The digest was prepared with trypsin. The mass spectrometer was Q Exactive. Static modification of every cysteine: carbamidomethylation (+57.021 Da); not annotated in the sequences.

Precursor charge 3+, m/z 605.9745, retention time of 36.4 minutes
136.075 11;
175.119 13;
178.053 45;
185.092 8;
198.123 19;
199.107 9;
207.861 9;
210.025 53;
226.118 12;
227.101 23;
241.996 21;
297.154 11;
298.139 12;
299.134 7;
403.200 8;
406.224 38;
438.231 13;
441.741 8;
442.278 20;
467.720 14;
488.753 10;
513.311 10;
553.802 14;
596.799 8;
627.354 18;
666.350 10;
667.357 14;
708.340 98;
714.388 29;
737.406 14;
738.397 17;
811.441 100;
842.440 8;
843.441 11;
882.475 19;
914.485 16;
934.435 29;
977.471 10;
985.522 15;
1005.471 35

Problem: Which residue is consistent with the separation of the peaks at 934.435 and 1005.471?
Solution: The peaks are 71.036 apart, matching alanine (A) with residue mass 71.037.

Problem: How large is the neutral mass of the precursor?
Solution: Result 1814.902 Da; calc: (m/z − 1.00728) × 3.

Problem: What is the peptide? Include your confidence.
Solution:
* RPAGPGGDPEAPSNAPGLR (confidence 99%)

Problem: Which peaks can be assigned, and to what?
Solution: 811.44 y8, 708.34 b8, 406.22 y8 2+, 1005.47 b11, 934.44 b10, 714.39 y7, 227.10 int. PE, 442.28 y4, 882.48 y9, 627.35 y6, 467.72 b10 2+, 175.12 y1, 226.12 int. PAG, 298.14 int. PEA, 513.31 y5, 977.47 a11, 199.11 int. PE-CO, 185.09 int. PS, 403.20 b9 2+, 441.74 y9 2+, 299.13 int. PSN

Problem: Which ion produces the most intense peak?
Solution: Ion: y8. m/z: 811.441. Corresponds to the last 8 residues (PSNAPGLR), charge 1+.